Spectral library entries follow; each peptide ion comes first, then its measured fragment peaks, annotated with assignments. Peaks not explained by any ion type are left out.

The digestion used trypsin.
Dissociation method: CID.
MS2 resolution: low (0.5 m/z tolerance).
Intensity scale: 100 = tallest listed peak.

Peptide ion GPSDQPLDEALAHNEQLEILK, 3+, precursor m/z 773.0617
Mz 467.24 Int 3.68 b5-H2O, Mz 468.25 Int 1.43 b5-H2O 13C, Mz 485.28 Int 2.85 b5, Mz 690.11 Int 2.98 y12^2+, Mz 812.26 Int 4.41 y14^2+, Mz 868.73 Int 3.58 y15^2+, Mz 917.33 Int 100.00 y16^2+, Mz 973.21 Int 12.71 b18^2+,
Mz 981.34 Int 8.61 y17^2+, Mz 986.62 Int 3.52 y8, Mz 987.63 Int 1.73 y8 13C, Mz 1038.86 Int 13.40 y18^2+, Mz 1082.38 Int 18.21 y19^2+, Mz 1194.77 Int 2.75 y10, Mz 1195.71 Int 1.43 y10 13C
ID confidence: near certain, 99%

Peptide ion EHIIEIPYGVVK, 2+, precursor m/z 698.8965
Mz 249.16 Int 25.15 b2-H2O, Mz 267.21 Int 18.30 b2, Mz 362.27 Int 27.49 b3-H2O, Mz 380.29 Int 37.89 b3, Mz 381.29 Int 4.64 b3 13C, Mz 402.37 Int 4.52 y4, Mz 475.31 Int 17.66 b4-H2O, Mz 493.33 Int 8.48 b4,
Mz 565.33 Int 3.91 y5, Mz 604.34 Int 42.07 b5-H2O, Mz 605.37 Int 9.92 b5-H2O 13C, Mz 622.27 Int 15.83 b5, Mz 717.43 Int 18.49 b6-H2O, Mz 718.48 Int 5.75 b6-H2O 13C, Mz 735.43 Int 18.12 b6, Mz 736.48 Int 4.43 b6 13C,
Mz 775.50 Int 42.80 y7, Mz 776.52 Int 13.95 y7 13C, Mz 904.57 Int 73.58 y8, Mz 905.54 Int 27.51 y8 13C, Mz 1017.60 Int 100.00 y9, Mz 1018.62 Int 35.47 y9 13C, Mz 1130.72 Int 50.00 y10, Mz 1131.73 Int 22.92 y10 13C,
Mz 1151.66 Int 4.50 b10
ID confidence: near certain, 99%

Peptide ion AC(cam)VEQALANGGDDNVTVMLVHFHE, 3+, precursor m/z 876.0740
Mz 569.26 Int 28.05 y4, Mz 588.09 Int 5.57 b5, Mz 659.26 Int 15.95 b6, Mz 660.29 Int 6.84 b6 13C, Mz 663.42 Int 5.78 y11^2+, Mz 668.36 Int 10.61 y5, Mz 781.34 Int 8.74 y6, Mz 892.70 Int 40.75 y16^2+,
Mz 912.47 Int 24.23 y7, Mz 913.41 Int 11.93 y7 13C, Mz 928.16 Int 100.00 y17^2+, Mz 940.34 Int 8.36 b9-NH3, Mz 957.43 Int 8.04 b9, Mz 984.73 Int 86.13 y18^2+, Mz 1014.45 Int 6.48 b10, Mz 1020.22 Int 68.60 y19^2+,
Mz 1084.26 Int 27.78 y20^2+, Mz 1112.54 Int 19.95 y9, Mz 1113.56 Int 10.74 y9 13C, Mz 1148.84 Int 43.36 y21^2+, Mz 1198.38 Int 33.01 y22^2+
ID confidence: near certain, 99%

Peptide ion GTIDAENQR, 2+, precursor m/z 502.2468
Mz 159.14 Int 3.68 b2, Mz 175.11 Int 5.17 y1, Mz 254.17 Int 19.41 b3-H2O, Mz 303.22 Int 8.01 y2, Mz 369.12 Int 11.54 b4-H2O, Mz 414.43 Int 18.01 y7-H2O^2+, Mz 417.27 Int 36.21 y3, Mz 418.36 Int 5.91 y3 13C,
Mz 423.31 Int 83.50 y7^2+, Mz 546.22 Int 55.96 y4, Mz 547.28 Int 10.48 y4 13C, Mz 569.23 Int 11.89 b6-H2O, Mz 570.18 Int 2.43 b6-H2O 13C, Mz 587.24 Int 8.64 b6, Mz 600.25 Int 3.92 y5-NH3, Mz 617.31 Int 58.79 y5,
Mz 618.27 Int 12.25 y5 13C, Mz 701.45 Int 3.86 b7, Mz 714.29 Int 5.40 y6-H2O, Mz 715.29 Int 8.11 y6-NH3, Mz 732.33 Int 100.00 y6, Mz 733.32 Int 24.19 y6 13C, Mz 829.34 Int 3.72 b8, Mz 845.40 Int 13.88 y7,
Mz 846.40 Int 4.37 y7 13C
ID confidence: near certain, 99%